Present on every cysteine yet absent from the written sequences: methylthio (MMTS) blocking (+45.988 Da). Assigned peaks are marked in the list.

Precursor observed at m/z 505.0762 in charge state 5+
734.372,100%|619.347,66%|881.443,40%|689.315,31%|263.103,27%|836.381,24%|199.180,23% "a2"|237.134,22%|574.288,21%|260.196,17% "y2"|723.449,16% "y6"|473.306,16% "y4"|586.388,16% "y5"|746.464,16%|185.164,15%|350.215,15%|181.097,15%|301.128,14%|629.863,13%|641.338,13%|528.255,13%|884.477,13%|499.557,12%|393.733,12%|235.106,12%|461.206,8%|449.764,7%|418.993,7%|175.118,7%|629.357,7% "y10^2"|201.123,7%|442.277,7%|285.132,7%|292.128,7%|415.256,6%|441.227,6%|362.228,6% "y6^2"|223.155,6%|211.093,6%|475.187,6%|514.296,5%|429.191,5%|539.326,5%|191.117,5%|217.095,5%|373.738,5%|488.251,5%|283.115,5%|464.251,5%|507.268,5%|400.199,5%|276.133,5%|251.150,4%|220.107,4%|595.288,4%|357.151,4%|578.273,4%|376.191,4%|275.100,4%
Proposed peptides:
1) ILVHYQPSYYHFHIHIVNIK [strong]
Modified residues: none
Molecular formula: C123H177N31O27
Calculated monoisotopic mass: 2520.3430 Da
Share of listed intensity explained: 13%
Cleavages seen: 5 of 19
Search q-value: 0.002
Source protein: m7GpppX diphosphatase (DCS1, Q06151)
Location: 256-275
Order not shown by the fragments: I1-Y10, H11-I14, V17-N18, I19-K20

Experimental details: The specimen is from Saccharomyces cerevisiae. Cleaved with trypsin. What were the spectra measured on? Q Exactive.